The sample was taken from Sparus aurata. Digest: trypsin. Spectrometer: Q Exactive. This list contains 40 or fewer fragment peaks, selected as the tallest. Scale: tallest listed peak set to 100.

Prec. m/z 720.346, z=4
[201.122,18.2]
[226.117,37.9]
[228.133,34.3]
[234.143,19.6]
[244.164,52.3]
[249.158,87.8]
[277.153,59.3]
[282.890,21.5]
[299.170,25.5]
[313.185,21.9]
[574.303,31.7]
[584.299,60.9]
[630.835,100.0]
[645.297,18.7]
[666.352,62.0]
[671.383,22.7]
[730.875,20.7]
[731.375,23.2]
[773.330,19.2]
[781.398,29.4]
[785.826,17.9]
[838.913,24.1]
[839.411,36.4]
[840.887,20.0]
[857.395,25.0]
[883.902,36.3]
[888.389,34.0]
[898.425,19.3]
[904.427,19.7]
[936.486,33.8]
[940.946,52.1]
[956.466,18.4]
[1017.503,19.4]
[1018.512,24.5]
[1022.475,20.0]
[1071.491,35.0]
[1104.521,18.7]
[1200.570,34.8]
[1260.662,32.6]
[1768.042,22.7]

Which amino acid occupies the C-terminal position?
It is lysine (K).

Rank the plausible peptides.
GQIEDKADVDMDTEAPQVSHKPGGEPK (99%)

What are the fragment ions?
226.12 is int. PQ | 228.13 is int. QV | 244.16 is y2 | 299.17 is b3 | 584.30 is y6 | 630.84 is y12^2+ | 666.35 is y13^2+ | 730.88 is y14^2+ | 731.38 is y14^2+ M+1 | 781.40 is y15^2+ | 838.91 is y16^2+ | 839.41 is y16^2+ M+1 | 857.40 is b8 | 898.43 is y25^3+ | 904.43 is y17^2+ | 936.49 is y9 | 956.47 is b9 | 1071.49 is b10 | 1260.66 is y12

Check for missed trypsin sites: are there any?
missed=1; after K6.